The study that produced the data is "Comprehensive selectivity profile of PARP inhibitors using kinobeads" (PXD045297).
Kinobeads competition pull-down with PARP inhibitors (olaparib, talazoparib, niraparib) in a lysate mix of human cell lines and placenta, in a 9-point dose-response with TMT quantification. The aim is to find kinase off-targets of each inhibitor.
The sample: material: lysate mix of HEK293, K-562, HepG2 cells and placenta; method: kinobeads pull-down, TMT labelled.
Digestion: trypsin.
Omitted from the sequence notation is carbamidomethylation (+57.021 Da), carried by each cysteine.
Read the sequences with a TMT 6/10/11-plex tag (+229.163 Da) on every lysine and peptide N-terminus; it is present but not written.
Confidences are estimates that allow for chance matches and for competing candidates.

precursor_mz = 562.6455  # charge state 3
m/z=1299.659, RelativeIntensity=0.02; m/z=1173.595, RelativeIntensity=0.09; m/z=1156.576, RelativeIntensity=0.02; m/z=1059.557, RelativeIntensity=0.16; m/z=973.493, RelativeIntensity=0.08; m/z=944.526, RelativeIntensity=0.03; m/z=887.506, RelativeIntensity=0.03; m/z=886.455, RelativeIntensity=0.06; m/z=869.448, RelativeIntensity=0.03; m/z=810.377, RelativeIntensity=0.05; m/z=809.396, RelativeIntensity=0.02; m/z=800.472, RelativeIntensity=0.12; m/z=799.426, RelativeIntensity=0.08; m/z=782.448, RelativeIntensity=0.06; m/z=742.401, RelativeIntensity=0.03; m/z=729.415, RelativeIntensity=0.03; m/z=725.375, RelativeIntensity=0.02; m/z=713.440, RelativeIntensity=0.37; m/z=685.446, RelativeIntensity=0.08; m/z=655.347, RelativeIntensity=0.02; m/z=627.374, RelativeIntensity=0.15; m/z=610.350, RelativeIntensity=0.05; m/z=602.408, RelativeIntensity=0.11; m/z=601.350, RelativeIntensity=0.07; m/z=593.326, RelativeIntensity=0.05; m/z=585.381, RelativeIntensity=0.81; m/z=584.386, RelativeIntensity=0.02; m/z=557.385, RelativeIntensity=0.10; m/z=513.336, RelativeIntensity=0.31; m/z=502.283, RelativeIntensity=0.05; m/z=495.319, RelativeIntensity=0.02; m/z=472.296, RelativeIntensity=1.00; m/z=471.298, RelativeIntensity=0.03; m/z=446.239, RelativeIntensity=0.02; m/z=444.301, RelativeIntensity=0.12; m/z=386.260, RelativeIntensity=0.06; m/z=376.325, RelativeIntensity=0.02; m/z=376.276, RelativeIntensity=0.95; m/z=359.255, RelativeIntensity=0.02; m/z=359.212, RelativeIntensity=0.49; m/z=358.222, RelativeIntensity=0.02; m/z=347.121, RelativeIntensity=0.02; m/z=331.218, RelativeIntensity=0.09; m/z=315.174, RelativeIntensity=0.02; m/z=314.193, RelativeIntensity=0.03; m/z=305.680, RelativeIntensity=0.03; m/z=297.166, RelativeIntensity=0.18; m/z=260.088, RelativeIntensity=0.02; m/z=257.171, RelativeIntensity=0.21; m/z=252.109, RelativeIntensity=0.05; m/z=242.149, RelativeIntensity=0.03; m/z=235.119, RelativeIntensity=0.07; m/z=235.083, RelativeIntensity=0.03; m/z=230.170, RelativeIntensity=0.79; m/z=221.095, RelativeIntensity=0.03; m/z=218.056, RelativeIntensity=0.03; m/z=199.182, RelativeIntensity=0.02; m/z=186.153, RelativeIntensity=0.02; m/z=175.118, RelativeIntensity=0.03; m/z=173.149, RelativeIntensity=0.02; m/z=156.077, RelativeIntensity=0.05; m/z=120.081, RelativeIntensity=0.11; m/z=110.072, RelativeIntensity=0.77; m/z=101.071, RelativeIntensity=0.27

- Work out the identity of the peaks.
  {"101.071": "immonium Q", "110.072": "immonium H", "230.170": "intact tag", "242.149": "int LQ", "252.109": "int NH", "257.171": "y2^2+", "260.088": "int SGD", "305.680": "y3-17^2+", "314.193": "y3^2+", "331.218": "a1", "347.121": "int SSGD", "359.212": "b1", "376.276": "y1", "444.301": "a2", "472.296": "b2", "513.336": "y2", "557.385": "a3", "585.381": "b3", "610.350": "y3-17", "627.374": "y3", "685.446": "a4", "713.440": "b4", "725.375": "y4-17", "742.401": "y4", "799.426": "y5", "800.472": "b5", "886.455": "y6", "887.506": "b6", "944.526": "b7", "973.493": "y7", "1059.557": "b8", "1156.576": "b9-17", "1173.595": "b9"}

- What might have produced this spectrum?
  ELLQSSGDNHK
Assignment confidence: 0.99

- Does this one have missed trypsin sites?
  Zero missed sites.

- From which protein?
  Protein mono-ADP-ribosyltransferase PARP16 (PARP16, Q8N5Y8), residues 70 to 80.

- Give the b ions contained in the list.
  b1, b2, b3, b4, b5, b6, b7, b8 and b9.